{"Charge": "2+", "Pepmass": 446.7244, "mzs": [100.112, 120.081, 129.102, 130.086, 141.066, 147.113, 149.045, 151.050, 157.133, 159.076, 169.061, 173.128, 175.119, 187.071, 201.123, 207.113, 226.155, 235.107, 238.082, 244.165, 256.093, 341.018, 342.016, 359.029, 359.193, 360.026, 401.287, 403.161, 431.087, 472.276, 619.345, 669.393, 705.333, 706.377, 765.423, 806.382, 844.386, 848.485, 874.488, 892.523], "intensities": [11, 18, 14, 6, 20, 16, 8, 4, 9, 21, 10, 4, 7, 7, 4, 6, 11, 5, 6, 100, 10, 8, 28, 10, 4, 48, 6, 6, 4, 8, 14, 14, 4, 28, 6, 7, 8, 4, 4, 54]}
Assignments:
120.081  imm(F)
129.102  y1-H2O
130.086  y1-NH3
147.113  y1
159.076  a2
169.061  b2-H2O
187.071  b2
207.113  internal-SF-CO
226.155  y2-H2O
235.107  internal-SF
244.165  y2
256.093  b3-H2O
359.193  y3
403.161  b4-H2O
472.276  y4
619.345  y5
706.377  y6
Call: (+42.01)-GSSFLDPK
Certainty: 85%
Next best: nothing close
Modified residues: acetylation on the N-terminus
Precursor neutral mass: 891.434 Da
Order taken from the database: G1-S2

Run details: Sample origin: Nicotiana benthamiana. Sample conditions: material: leaf nuclear fractions and isolated Cajal bodies; extract: fluorescence-activated sorted nuclei and particles, crosslink reversed; method: label-free, Orbitrap Exploris 480, top20 HCD; pooled peak list. The sample was digested using trypsin. Where isotope peaks gave a fragment's charge, it was converted to its singly charged m/z.